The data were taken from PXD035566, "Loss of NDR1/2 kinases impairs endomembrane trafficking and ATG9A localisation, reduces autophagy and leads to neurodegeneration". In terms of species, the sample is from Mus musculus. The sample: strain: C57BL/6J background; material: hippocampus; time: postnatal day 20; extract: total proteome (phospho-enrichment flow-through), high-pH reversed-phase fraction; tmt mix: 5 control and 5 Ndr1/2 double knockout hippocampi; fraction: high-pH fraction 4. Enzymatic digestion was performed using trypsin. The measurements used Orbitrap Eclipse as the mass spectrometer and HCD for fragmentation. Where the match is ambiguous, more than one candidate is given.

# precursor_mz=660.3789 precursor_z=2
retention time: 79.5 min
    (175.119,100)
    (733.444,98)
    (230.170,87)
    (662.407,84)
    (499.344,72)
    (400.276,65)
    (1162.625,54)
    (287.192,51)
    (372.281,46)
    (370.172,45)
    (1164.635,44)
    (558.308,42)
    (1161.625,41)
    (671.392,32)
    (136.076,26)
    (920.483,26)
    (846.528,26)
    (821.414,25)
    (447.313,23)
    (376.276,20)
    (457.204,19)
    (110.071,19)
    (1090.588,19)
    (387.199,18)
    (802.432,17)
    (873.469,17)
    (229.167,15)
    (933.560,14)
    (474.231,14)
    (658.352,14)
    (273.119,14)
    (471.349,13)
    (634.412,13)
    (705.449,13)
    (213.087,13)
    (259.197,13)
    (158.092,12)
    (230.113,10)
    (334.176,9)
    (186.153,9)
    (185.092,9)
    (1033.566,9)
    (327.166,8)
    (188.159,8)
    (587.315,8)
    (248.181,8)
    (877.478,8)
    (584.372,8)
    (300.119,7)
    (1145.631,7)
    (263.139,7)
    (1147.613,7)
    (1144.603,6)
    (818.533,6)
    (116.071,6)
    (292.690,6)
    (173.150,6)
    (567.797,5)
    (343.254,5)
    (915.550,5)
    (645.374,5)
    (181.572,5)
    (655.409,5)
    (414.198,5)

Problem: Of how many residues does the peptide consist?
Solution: Its length is 10 residues.

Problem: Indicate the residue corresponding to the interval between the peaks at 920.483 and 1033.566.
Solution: The gap amounts to 113.083; the matching residue is leucine or isoleucine (L/I) at residue mass 113.084.

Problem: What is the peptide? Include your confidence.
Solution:
1) [TMT6plex]-GIVYAISPDR, 0.99

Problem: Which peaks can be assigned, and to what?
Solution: 136.076 [Imm-Y], 158.092 [y1-NH3], 175.119 [y1], 185.092 [int SP], 213.087 [int PD], 230.170 [tag ion], 259.197 [a1], 263.139 [int VY], 273.119 [y2-NH3], 287.192 [b1], 300.119 [int SPD], 334.176 [int VYA], 370.172 [y3-NH3], 372.281 [a2], 387.199 [y3], 400.276 [b2], 457.204 [y4-NH3], 471.349 [a3], 474.231 [y4], 499.344 [b3], 587.315 [y5], 634.412 [a4], 658.352 [y6], 662.407 [b4], 705.449 [a5], 733.444 [b5], 818.533 [a6], 821.414 [y7], 846.528 [b6], 915.550 [b7-H2O], 920.483 [y8], 933.560 [b7], 1033.566 [y9], 1145.631 [b9]
Likely interfering peptide: [TMT6plex]-AAADLMAYC[Carbamidomethyl]EAHAK[TMT6plex], charge 3, m/z 660.67; its peaks: 376.276 [y1], 447.313 [y2], 558.308 [b4], 584.372 [y3], 655.409 [y4], 671.392 [b5], 802.432 [b6], 873.469 [b7]